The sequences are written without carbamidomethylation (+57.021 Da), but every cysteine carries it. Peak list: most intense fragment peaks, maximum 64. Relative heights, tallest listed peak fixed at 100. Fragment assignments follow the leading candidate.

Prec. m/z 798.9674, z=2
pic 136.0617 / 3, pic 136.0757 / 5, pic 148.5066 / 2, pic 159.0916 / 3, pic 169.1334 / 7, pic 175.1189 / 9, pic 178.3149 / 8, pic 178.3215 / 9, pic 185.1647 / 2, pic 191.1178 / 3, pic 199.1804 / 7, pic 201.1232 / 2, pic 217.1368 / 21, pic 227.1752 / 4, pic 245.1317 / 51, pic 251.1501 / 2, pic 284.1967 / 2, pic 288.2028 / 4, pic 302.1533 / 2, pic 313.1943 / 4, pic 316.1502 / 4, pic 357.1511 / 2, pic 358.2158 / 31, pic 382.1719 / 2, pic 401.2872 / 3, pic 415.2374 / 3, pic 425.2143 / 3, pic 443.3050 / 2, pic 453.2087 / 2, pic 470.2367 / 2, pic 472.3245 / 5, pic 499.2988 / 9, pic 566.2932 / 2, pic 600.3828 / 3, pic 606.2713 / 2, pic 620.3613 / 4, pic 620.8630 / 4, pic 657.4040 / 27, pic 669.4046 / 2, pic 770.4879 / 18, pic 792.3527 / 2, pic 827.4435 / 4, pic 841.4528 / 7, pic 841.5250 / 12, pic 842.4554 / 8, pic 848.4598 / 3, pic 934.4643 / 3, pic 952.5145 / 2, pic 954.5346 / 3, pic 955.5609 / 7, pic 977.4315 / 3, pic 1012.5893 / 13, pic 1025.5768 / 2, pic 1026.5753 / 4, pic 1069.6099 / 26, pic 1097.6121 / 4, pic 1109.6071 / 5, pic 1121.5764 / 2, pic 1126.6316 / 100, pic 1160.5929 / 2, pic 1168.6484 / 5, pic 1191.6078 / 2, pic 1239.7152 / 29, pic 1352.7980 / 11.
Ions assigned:
y1	175.1189
y2	288.2028
y3	401.2872
y4	472.3245
y5	600.3828
y6	657.4040
y7	770.4879
y8	841.5250
y9	955.5609
y10	1012.5893
y11	1069.6099
y12	1126.6316
y13	1239.7152
y13++	620.3613
y14	1352.7980
b2	245.1317
b3	358.2158
b9	827.4435
y12-NH3	1109.6071
a2	217.1368
int(LL-CO)	199.1804
int(LL)	227.1752
int(LLG)	284.1967
int(MLLG)	415.2374
y13++ M+1	620.8630
Call: LMLLGGGNALGQALIR
Confidence: almost certain
Theoretical neutral mass: 1595.9181 Da
Mass error: +1.3 ppm
Intensity explained: 75%
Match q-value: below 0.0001
Measured neutral mass: 1595.920 Da

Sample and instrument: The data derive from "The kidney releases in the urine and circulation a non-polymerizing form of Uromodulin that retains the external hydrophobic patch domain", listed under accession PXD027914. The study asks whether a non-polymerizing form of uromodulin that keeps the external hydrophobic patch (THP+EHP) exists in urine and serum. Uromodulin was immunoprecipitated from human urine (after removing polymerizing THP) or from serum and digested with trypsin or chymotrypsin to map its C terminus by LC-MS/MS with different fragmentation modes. Recorded for this sample: organism: Homo sapiens; method: Orbitrap Fusion Lumos, trypsin digest, EThcD. The peptides result from digestion with trypsin. Fragmentation was done with HCD.